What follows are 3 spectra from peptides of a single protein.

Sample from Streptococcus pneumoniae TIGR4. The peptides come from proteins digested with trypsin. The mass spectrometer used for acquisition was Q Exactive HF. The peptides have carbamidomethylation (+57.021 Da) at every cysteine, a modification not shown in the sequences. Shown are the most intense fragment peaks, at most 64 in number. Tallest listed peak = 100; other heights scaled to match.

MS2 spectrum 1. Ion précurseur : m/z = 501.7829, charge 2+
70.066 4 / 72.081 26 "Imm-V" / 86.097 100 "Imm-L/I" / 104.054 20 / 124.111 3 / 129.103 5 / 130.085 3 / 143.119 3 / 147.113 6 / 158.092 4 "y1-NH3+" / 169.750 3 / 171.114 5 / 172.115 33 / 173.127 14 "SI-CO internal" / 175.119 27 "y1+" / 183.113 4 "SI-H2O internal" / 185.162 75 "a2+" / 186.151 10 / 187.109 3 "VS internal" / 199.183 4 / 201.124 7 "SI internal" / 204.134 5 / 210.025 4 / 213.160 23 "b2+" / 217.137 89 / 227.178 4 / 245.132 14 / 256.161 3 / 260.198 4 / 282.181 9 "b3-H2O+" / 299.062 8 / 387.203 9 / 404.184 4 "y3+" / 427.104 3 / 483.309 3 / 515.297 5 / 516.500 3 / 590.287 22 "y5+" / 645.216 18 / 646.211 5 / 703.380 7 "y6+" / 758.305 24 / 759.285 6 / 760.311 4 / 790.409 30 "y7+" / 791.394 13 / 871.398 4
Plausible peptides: {"IVSISVNDR": "99%"}

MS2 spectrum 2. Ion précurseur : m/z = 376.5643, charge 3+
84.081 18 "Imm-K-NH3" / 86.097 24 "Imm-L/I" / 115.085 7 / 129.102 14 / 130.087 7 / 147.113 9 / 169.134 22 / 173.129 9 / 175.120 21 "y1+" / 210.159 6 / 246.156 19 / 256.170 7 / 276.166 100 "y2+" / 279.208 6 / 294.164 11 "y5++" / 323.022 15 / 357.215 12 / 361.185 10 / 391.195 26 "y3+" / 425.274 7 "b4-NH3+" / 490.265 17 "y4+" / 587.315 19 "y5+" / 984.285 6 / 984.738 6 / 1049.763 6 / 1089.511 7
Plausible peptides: {"IKVTVPVDTR": "99%"}

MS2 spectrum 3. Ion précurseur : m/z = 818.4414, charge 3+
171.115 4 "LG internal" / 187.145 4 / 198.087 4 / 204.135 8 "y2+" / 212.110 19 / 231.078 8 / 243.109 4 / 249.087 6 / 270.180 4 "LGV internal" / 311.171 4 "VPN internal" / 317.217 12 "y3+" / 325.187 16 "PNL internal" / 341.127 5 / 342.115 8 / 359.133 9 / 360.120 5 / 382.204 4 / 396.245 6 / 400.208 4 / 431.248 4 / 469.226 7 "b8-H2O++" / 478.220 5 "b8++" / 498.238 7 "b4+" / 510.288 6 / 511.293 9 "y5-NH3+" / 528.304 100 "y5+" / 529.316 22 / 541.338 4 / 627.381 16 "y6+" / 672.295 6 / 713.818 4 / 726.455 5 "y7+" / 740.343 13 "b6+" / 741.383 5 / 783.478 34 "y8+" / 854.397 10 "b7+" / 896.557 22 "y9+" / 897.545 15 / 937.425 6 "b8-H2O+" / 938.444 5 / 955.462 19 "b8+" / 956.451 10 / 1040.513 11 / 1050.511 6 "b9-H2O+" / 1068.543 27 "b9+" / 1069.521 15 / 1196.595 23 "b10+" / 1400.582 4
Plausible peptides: {"RPEDIENTLQM[+15.9949]TLLGVVPNLGK": "99%"}

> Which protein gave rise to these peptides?
Capsular polysaccharide biosynthesis protein CpsC (cpsC, Q97SJ6).

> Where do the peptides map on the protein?
IKVTVPVDTR (112-121), IVSISVNDR (122-130), RPEDIENTLQMTLLGVVPNLGK (207-228).

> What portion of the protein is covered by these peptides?
Out of 230 residues, 41; that is 18%.